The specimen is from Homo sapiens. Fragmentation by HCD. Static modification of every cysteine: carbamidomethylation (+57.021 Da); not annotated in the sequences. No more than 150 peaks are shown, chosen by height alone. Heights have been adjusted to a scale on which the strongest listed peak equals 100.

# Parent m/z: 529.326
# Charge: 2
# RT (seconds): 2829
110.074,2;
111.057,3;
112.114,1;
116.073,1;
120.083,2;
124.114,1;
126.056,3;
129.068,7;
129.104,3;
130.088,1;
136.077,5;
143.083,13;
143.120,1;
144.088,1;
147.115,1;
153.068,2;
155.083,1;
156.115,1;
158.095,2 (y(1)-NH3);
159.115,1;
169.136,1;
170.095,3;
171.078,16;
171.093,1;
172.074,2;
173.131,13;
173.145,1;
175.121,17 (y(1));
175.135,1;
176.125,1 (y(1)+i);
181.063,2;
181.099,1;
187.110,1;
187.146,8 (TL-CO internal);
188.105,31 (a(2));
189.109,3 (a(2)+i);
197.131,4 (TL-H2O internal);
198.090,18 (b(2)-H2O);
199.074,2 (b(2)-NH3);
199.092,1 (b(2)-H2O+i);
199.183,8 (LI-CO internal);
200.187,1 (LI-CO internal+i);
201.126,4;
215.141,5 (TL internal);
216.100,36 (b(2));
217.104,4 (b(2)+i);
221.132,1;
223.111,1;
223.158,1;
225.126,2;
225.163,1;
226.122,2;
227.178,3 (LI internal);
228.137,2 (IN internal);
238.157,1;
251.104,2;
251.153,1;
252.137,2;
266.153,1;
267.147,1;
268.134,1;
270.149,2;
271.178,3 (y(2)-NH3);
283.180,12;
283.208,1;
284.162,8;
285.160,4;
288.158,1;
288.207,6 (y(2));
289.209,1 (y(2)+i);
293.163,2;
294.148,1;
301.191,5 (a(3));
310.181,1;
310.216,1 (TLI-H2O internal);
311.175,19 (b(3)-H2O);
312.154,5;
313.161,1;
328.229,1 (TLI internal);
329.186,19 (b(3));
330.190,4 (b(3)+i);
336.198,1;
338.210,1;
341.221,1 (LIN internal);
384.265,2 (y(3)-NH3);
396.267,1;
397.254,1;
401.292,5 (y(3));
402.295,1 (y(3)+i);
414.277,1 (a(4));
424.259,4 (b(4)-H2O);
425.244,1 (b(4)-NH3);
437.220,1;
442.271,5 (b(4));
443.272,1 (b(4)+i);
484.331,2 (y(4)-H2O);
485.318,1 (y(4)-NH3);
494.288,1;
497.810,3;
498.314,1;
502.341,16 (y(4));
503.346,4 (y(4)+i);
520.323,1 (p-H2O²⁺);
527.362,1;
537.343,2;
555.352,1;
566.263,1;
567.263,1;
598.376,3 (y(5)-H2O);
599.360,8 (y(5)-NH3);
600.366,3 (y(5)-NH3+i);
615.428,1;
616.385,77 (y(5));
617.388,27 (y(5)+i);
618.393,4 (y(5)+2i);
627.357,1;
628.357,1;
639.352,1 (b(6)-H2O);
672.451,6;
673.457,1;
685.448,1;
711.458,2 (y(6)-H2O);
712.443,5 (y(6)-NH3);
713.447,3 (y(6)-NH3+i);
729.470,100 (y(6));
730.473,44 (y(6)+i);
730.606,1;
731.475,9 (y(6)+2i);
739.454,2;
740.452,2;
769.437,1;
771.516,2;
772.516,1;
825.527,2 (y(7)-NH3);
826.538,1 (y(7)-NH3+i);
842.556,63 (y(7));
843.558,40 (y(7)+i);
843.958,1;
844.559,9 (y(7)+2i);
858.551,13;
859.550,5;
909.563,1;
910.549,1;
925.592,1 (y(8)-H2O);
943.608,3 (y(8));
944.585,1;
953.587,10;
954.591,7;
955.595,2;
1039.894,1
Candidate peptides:
#1 NTLINTLIR 99%
Modified residues: none
Share of listed intensity explained: 75%
Bonds covered: 8 of 8
Observed mass: 1056.637 Da
Order not fixed by the main ion series: none